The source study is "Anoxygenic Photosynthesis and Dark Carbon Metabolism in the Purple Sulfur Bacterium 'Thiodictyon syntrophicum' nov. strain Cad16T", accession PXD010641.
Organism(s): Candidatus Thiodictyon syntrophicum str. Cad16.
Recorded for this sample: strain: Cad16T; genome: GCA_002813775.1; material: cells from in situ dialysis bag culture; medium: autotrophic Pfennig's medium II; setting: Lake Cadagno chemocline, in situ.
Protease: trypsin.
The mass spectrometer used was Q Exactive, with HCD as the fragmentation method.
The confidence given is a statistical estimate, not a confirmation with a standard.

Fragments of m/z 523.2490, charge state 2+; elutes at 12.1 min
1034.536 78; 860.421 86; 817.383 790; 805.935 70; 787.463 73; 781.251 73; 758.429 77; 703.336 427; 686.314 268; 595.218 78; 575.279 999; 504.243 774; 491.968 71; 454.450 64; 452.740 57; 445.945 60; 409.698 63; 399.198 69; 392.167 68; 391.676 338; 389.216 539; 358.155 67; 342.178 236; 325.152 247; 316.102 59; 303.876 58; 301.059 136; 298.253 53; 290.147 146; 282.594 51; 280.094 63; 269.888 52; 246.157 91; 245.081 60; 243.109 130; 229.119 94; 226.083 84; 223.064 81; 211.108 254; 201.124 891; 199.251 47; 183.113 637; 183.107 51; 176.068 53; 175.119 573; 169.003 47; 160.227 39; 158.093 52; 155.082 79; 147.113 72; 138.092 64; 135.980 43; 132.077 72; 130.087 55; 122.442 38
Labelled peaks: y1 175.119, y2 290.147, y3 389.216, y4 504.243, y5 575.279, y6 703.336, y7 817.383, b2 229.119, y1-NH3 158.093, y6-NH3 686.314, b2-H2O 211.108, b3-H2O 325.152, a2 201.124, int NQ 243.109, int VNQ 342.178
Peptide: EVNQADVDR
Confidence: 99%
Mods: none | Explained intensity: 65% | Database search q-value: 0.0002 | Organism: Candidatus Thiodictyon | Neutral mass: 1044.483 Da | Order not fixed by the main ion series: E1-V2